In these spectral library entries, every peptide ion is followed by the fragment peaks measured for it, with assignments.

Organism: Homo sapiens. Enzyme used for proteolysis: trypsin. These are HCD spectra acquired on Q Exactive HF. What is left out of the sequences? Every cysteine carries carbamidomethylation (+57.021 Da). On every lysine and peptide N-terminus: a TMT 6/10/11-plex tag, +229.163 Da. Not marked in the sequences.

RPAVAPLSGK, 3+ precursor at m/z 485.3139
110.072 (56%); 120.081 (9%); 141.102 (8%); 159.092 (15%); 169.097 (6%); 169.134 (7%);
173.150 (10%); 175.119 (10%); 176.160 (8%); 176.166 (6%); 183.149 (31%); 188.160 (7%);
209.334 (14%); 211.144 (8%); 230.170 (100%) "intact tag"; 230.177 (21%); 248.181 (8%); 263.687 (22%);
273.212 (11%); 277.684 (13%) "b(3)^2+"; 301.207 (5%); 301.244 (7%); 313.221 (59%); 326.726 (13%);
327.219 (9%) "b(4)^2+"; 329.239 (7%); 343.254 (7%); 344.250 (14%); 345.196 (7%); 348.739 (38%);
362.737 (21%) "b(5)^2+"; 369.245 (18%); 376.276 (43%) "y(1)"; 386.272 (12%) "b(1)"; 411.263 (25%) "b(6)^2+"; 433.297 (31%) "y(2)";
453.294 (6%); 453.794 (41%); 454.261 (8%); 466.298 (14%) "b(2)-NH3"; 467.806 (6%) "b(7)^2+"; 482.256 (11%);
509.340 (6%); 520.329 (88%) "y(3)"; 537.335 (26%) "b(3)-NH3"; 539.340 (6%); 554.362 (10%) "b(3)"; 608.407 (8%);
625.434 (21%) "a(4)"; 633.413 (32%) "y(4)"; 636.403 (24%) "b(4)-NH3"; 648.903 (5%); 650.407 (10%); 653.430 (16%) "b(4)";
696.471 (27%) "a(5)"; 707.440 (15%) "b(5)-NH3"; 724.466 (24%) "b(5)"; 730.467 (28%) "y(5)"; 748.457 (7%); 749.453 (9%);
751.465 (9%); 811.538 (6%); 812.490 (5%); 906.608 (11%)
How sure: 99%

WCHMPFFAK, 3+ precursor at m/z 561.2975
110.072 (100%) "imm. H"; 120.081 (45%) "imm. F"; 132.081 (3%); 136.076 (8%); 156.077 (4%); 159.092 (11%) "imm. W";
171.076 (4%); 173.150 (11%); 175.119 (7%); 176.160 (9%); 176.166 (7%); 186.153 (4%);
188.160 (6%); 188.166 (3%); 217.134 (48%) "internal-PF-CO"; 230.170 (99%) "intact tag"; 230.177 (38%); 245.128 (26%) "internal-PF";
248.181 (13%); 248.187 (4%); 267.149 (4%); 297.671 (6%); 311.669 (4%); 315.259 (9%);
315.267 (6%); 331.225 (12%); 343.176 (88%); 343.254 (25%); 343.261 (23%); 357.173 (13%) "b(3)^2+";
376.276 (52%) "y(1)"; 382.254 (4%); 384.297 (20%); 388.255 (10%) "a(1)"; 392.197 (4%) "internal-PFF"; 414.255 (3%);
416.249 (32%) "b(1)"; 433.276 (5%); 441.311 (6%); 447.313 (48%) "y(2)"; 462.330 (16%); 485.271 (15%) "y(6)^2+";
489.341 (4%); 490.326 (58%); 501.800 (4%); 533.367 (9%); 547.360 (9%); 548.286 (29%) "a(2)";
575.345 (16%); 576.281 (77%) "b(2)"; 594.382 (56%) "y(3)"; 622.330 (6%); 629.388 (4%); 634.392 (5%);
660.435 (5%); 661.438 (6%); 685.344 (37%) "a(3)"; 688.429 (10%); 689.432 (15%); 713.339 (38%) "b(3)";
741.450 (22%) "y(4)"; 816.385 (4%) "a(4)"; 838.503 (17%) "y(5)"; 844.378 (5%) "b(4)"
How sure: 99%

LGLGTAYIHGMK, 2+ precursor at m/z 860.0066
110.072 (29%) "imm. H"; 115.087 (3%); 120.081 (4%); 136.076 (8%) "imm. Y"; 138.055 (3%); 155.126 (5%);
173.150 (8%); 175.119 (4%); 176.160 (4%); 186.153 (9%); 188.160 (6%); 188.166 (4%);
195.088 (5%) "internal-HG"; 229.167 (4%); 230.170 (100%) "intact tag"; 230.177 (19%); 248.181 (15%); 272.172 (5%);
304.366 (4%); 308.171 (2%) "internal-IHG"; 315.259 (15%) "a(1)"; 326.128 (3%) "internal-HGM"; 343.254 (18%) "b(1)"; 349.244 (3%);
351.202 (3%); 376.275 (23%) "y(1)"; 377.240 (5%); 384.297 (5%); 400.276 (22%) "b(2)"; 410.220 (3%);
485.365 (13%) "a(3)"; 507.317 (11%) "y(2)"; 513.360 (12%) "b(3)"; 545.273 (3%); 547.277 (2%); 564.338 (42%) "y(3)";
570.382 (10%) "b(4)"; 606.852 (3%) "b(10)^2+"; 627.405 (3%); 643.434 (10%) "a(5)"; 671.429 (18%) "b(5)"; 698.442 (2%);
701.396 (35%) "y(4)"; 714.471 (8%) "a(6)"; 724.457 (4%) "b(6)-H2O"; 742.466 (32%) "b(6)"; 814.481 (8%) "y(5)"; 877.534 (14%) "a(7)";
905.529 (35%) "b(7)"; 977.545 (4%) "y(6)"; 990.620 (3%) "a(8)"; 1018.615 (16%) "b(8)"; 1048.583 (5%) "y(7)"; 1155.675 (5%) "b(9)";
1206.650 (5%) "y(9)"; 1212.696 (4%) "b(10)"; 1228.627 (2%); 1229.632 (3%); 1376.756 (6%) "y(11)"; 1489.844 (3%);
1560.875 (6%); 1561.872 (8%); 1563.888 (4%); 1564.888 (13%)
How sure: 99%

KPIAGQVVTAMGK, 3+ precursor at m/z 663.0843
110.072 (9%); 145.097 (4%) "internal-TA-CO"; 171.149 (3%); 173.092 (3%) "internal-TA"; 173.150 (5%); 176.160 (3%);
183.113 (5%); 183.149 (6%) "internal-PI-CO"; 186.087 (3%) "internal-GQ"; 186.153 (3%); 188.160 (4%); 211.144 (4%) "internal-PI";
230.170 (57%) "intact tag"; 230.177 (8%); 247.197 (4%); 248.181 (5%); 254.150 (2%); 257.124 (2%) "internal-AGQ";
280.220 (10%); 282.181 (3%) "internal-PIA"; 294.218 (10%) "b(1)^2+"; 313.244 (2%); 342.744 (3%) "b(2)^2+"; 356.229 (3%);
376.276 (13%) "y(1)"; 385.289 (16%); 399.286 (15%) "b(3)^2+"; 420.807 (6%); 429.302 (3%); 430.300 (3%);
432.312 (3%); 433.297 (40%) "y(2)"; 433.310 (3%); 434.805 (14%) "b(4)^2+"; 463.315 (20%) "b(5)^2+"; 467.261 (3%) "internal-PIAGQ";
471.829 (31%); 513.347 (64%); 526.842 (4%); 527.345 (100%) "b(6)^2+"; 554.368 (5%); 559.433 (8%) "a(1)";
562.882 (13%); 564.338 (33%) "y(3)"; 566.329 (3%) "internal-PIAGQV"; 576.879 (32%) "b(7)^2+"; 587.428 (34%) "b(1)"; 626.413 (9%) "b(8)^2+";
635.375 (28%) "y(4)"; 667.932 (9%) "b(9)-H2O^2+"; 676.936 (3%) "b(9)^2+"; 736.422 (44%) "y(5)"; 769.570 (4%) "a(3)"; 797.565 (4%) "b(3)";
835.491 (19%) "y(6)"; 868.602 (5%) "b(4)"; 899.564 (2%); 925.624 (11%) "b(5)"; 934.560 (4%) "y(7)"; 942.650 (4%);
1025.688 (5%) "a(6)"; 1053.682 (17%) "b(6)"; 1152.751 (4%) "b(7)"; 1400.817 (3%) "y(12)"
How sure: 99%

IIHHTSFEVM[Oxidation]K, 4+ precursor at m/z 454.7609
110.072 (100%) "imm. H"; 120.081 (20%) "imm. F"; 136.076 (6%); 157.126 (3%); 158.092 (4%); 166.086 (2%);
167.093 (3%); 175.119 (10%); 183.113 (4%); 186.153 (3%); 188.160 (2%); 193.142 (5%);
207.113 (2%); 208.176 (2%); 221.103 (2%) "internal-HT-H2O"; 230.161 (10%); 230.170 (47%) "intact tag"; 230.177 (12%);
239.114 (3%) "internal-HT"; 248.181 (5%); 248.187 (7%); 315.259 (7%) "a(1)"; 343.254 (15%) "b(1)"; 351.734 (5%);
354.774 (7%); 365.732 (7%) "b(4)^2+"; 376.276 (25%) "y(1)"; 384.297 (3%); 384.714 (3%); 386.260 (4%);
393.253 (4%); 394.243 (5%); 407.250 (5%) "b(5)-H2O^2+"; 412.312 (4%); 416.256 (7%) "b(5)^2+"; 422.766 (25%);
428.344 (2%) "a(2)"; 428.754 (3%); 436.769 (4%); 440.307 (3%); 441.761 (11%); 450.766 (9%) "b(6)-H2O^2+";
459.313 (25%) "y(2)-CH4SO"; 459.771 (4%) "b(6)^2+"; 481.349 (3%); 487.363 (4%); 501.360 (3%); 510.303 (4%);
523.312 (6%) "y(2)"; 523.345 (3%); 524.298 (3%) "b(7)-H2O^2+"; 558.381 (2%) "y(3)-CH4SO"; 565.403 (8%) "a(3)"; 593.398 (32%) "b(3)";
597.827 (2%) "b(8)^2+"; 602.336 (5%); 605.304 (2%); 615.331 (2%); 615.361 (3%); 631.362 (3%);
641.346 (4%); 659.357 (25%); 686.394 (3%); 690.406 (6%)
How sure: 99%

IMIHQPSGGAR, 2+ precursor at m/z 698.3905
110.072 (58%) "imm. H"; 112.087 (6%) "imm. R-NH3"; 115.087 (7%); 120.081 (13%); 155.093 (12%); 155.126 (5%);
158.093 (8%) "y(1)-NH3"; 171.116 (7%); 173.150 (7%); 175.119 (22%) "y(1)"; 186.153 (9%); 188.160 (7%);
195.088 (5%); 225.043 (4%); 230.170 (100%) "intact tag"; 230.177 (34%); 242.114 (5%) "internal-PSG"; 248.181 (12%);
251.150 (5%) "internal-IH"; 266.125 (21%) "internal-HQ"; 299.135 (6%) "internal-PSGG"; 315.259 (27%) "a(1)"; 329.245 (6%); 339.204 (6%);
342.177 (6%); 343.172 (6%) "y(4)-NH3"; 343.254 (40%) "b(1)"; 370.172 (6%) "internal-QPSG"; 371.236 (6%); 381.747 (5%);
382.191 (9%) "internal-MIH"; 384.297 (7%); 387.199 (6%); 410.167 (7%); 426.752 (9%) "b(5)^2+"; 466.304 (6%);
474.295 (56%) "b(2)"; 484.252 (8%); 510.250 (6%) "internal-MIHQ"; 523.325 (9%); 527.258 (13%); 544.284 (36%) "y(6)";
559.384 (10%) "a(3)"; 581.320 (4%); 587.379 (35%) "b(3)"; 609.314 (16%); 655.316 (6%) "y(7)-NH3"; 672.343 (11%) "y(7)";
677.398 (6%); 696.443 (13%) "a(4)"; 724.438 (25%) "b(4)"; 741.465 (8%); 756.382 (5%); 809.401 (27%) "y(8)";
852.497 (11%) "b(5)"; 922.486 (12%) "y(9)"; 949.448 (4%); 1053.526 (31%) "y(10)"; 1166.609 (8%); 1223.634 (5%);
1237.646 (13%); 1238.648 (24%); 1240.654 (12%); 1241.656 (30%)
How sure: 99%